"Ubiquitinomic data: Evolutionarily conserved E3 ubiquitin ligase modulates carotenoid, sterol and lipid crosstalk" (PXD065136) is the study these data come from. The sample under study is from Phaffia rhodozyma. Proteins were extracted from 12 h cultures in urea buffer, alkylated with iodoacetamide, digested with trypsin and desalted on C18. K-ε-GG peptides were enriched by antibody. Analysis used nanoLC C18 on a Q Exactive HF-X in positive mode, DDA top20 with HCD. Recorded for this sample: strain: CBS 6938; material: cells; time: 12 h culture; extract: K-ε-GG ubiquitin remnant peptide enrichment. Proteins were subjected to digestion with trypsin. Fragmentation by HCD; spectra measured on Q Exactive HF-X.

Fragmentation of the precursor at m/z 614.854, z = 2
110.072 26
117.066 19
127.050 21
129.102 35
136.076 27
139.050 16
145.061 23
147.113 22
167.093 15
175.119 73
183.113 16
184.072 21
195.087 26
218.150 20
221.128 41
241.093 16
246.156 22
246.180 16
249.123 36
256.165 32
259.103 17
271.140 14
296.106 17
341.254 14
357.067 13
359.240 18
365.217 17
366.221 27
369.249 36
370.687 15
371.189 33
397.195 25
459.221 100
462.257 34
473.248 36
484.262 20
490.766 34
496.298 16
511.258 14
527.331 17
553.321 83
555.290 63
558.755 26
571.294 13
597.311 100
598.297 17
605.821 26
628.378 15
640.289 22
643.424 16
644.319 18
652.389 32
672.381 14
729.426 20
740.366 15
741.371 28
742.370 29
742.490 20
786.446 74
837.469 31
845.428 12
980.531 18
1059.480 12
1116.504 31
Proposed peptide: VGNSEVK[+114.0429]IIR, very likely
Mods: a diglycine remnant of ubiquitin on K7; Formula: C52H93N17O17; Calculated monoisotopic mass: 1227.6935 Da; Matched intensity: 11%; Bonds covered: 4 of 9; Protein's organism: Phaffia rhodozyma; Precursor neutral mass: 1227.693 Da
Assigned peaks:
129.102 a2
175.119 y1
271.140 b3
462.257 b8-H2O(2+)
643.424 y4
742.490 y5
Likely interfering peptide: TFGHGTTPAAIR, 2+, precursor 614.83. Ions: b2 249.123, y3 359.240, y5 527.331, y6 628.378, y7 729.426, y8 786.446, y10 980.531